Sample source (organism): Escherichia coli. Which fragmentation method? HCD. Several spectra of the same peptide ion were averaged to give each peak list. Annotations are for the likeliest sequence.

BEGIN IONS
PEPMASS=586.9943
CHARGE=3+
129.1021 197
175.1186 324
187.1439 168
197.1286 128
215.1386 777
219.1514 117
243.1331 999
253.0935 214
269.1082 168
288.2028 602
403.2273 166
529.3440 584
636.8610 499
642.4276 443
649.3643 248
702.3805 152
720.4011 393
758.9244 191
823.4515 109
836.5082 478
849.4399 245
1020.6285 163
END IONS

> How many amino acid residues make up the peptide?
The peptide has 15 residues.

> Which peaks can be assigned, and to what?
mz,ion
175.1186,y1
215.1386,a2
243.1331,b2
253.0935,int(HD)
269.1082,int(MH)
288.2028,y2
529.3440,y4
636.8610,y11^2
642.4276,y5
702.3805,y12^2
758.9244,y13^2
823.4515,y14^2
836.5082,y7
1020.6285,y9

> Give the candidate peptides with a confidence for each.
IELMHDAIGHILQLR (0.99)

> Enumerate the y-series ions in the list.
y1, y2, y4, y5, y7, y9, y11, y12, y13 and y14.

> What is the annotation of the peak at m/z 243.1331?
The annotation at m/z 243.1331 is b2, which stands for the first 2 residues (IE), charge 1+.